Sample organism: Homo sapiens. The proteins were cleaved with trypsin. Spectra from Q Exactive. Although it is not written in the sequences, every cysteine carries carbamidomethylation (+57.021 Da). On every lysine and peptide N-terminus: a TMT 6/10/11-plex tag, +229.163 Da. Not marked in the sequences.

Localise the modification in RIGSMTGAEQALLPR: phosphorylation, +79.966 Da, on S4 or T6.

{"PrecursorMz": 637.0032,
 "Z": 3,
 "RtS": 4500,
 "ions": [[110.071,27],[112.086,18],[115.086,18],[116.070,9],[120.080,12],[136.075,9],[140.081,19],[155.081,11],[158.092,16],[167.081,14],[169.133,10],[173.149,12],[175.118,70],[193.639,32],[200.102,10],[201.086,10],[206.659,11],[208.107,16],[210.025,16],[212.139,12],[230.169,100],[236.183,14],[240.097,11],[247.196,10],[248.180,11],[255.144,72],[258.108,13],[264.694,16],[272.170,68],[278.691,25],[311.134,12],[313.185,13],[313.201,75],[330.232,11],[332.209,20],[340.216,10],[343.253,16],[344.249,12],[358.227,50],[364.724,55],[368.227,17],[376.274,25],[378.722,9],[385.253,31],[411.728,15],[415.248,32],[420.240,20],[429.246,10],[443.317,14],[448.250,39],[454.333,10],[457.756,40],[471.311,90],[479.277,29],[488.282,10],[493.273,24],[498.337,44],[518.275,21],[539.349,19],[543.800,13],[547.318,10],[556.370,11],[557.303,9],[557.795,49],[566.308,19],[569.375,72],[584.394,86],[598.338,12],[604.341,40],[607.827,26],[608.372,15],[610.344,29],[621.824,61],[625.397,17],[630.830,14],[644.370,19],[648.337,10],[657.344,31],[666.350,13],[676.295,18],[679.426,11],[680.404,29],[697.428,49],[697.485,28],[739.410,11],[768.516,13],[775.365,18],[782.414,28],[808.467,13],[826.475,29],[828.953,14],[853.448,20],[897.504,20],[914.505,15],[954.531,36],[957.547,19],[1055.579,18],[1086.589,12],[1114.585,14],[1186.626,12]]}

When tested against y10 at 1055.579 and y11 at 1186.626, the placement at S4 holds and the placement at T6 does not. Site: S4. Peptide: RIGS(+79.97)MTGAEQALLPR.

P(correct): 99%
Ion assignments: 230.169 = intact tag, 313.201 = b4-H3PO4^2, 255.144 = y2-NH3, 569.375 = y5, 175.118 = y1, 272.170 = y2, 621.824 = b10-H3PO4^2, 697.428 = y6, 557.795 = b9-H3PO4^2, 498.337 = y4, 457.756 = b7-H3PO4^2, 604.341 = parent-H3PO4^3, 954.531 = y9, 193.639 = b1^2, 657.344 = b11-H3PO4^2, 385.253 = y3, 680.404 = y6-NH3, 826.475 = y7, 278.691 = b3^2, 493.273 = b8-H3PO4^2, 897.504 = y8, 539.349 = b3-NH3, 1055.579 = y10, 112.086 = immonium R-NH3, 368.227 = y3-NH3, 625.397 = b4-H3PO4, 158.092 = y1-NH3, 914.505 = b7-H3PO4, 1114.585 = b9-H3PO4, 258.108 = int EQ, 808.467 = y7-H2O, 313.185 = int QAL, 1186.626 = y11, 556.370 = b3, 240.097 = int EQ-H2O, 200.102 = int QA, 429.246 = b6-H3PO4^2, 201.086 = int AE, 378.722 = b5-H3PO4^2